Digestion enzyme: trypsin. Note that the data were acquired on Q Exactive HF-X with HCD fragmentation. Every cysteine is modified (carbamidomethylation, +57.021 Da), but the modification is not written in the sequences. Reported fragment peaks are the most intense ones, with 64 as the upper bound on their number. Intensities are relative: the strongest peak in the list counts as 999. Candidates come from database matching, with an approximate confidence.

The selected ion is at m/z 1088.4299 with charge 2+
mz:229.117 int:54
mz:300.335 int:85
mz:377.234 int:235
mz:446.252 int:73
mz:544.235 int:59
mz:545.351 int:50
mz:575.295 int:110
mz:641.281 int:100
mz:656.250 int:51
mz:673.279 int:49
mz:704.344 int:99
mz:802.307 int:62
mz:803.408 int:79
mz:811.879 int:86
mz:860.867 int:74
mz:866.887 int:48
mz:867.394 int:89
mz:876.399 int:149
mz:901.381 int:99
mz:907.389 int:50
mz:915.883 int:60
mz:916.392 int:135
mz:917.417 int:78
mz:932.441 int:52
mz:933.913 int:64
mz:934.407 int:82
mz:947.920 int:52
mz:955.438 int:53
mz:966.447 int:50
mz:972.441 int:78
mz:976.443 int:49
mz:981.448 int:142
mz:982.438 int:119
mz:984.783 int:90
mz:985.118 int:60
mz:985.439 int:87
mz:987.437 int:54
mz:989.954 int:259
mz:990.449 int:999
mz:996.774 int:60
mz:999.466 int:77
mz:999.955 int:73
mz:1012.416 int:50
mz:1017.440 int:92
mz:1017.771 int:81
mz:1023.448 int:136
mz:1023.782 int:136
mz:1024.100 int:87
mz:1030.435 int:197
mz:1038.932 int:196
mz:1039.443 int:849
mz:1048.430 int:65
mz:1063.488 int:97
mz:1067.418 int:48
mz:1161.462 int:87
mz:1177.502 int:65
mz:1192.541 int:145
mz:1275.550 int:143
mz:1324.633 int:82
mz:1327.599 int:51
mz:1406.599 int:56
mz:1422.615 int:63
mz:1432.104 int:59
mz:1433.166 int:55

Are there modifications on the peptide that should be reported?
Yes. Modification list: phosphorylation on S5, a SILAC label on K7, phosphorylation on S14 and a SILAC label on K17.

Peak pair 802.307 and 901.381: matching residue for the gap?
The interval measures 99.074 and matches valine (V), residue mass 99.068.

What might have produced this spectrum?
IDENS(ph)DK(+4)EMEVEES(ph)PEK(+4) (confidence 99%)

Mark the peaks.
m/z 229.117: b2
m/z 377.234: y3
m/z 446.252: y4-H3PO4
m/z 544.235: y4
m/z 575.295: y5-H3PO4
m/z 656.250: b6-H3PO4
m/z 673.279: y5
m/z 704.344: y6-H3PO4
m/z 802.307: y6
m/z 803.408: y7-H3PO4
m/z 860.867: y14-H3PO4(2+)
m/z 901.381: y7
m/z 917.417: b8-H3PO4
m/z 932.441: y8-H3PO4
m/z 1012.416: y8-H2O
m/z 1030.435: y8
m/z 1039.443: p-H3PO4(2+)
m/z 1063.488: y9-H3PO4
m/z 1161.462: y9
m/z 1177.502: b10-H3PO4
m/z 1192.541: y10-H3PO4
m/z 1324.633: y11-H3PO4
m/z 1422.615: y11

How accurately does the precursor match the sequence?
Theory gives m/z 1088.4300; the error is then -0.1 ppm.

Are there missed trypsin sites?
No.

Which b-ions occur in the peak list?
b2.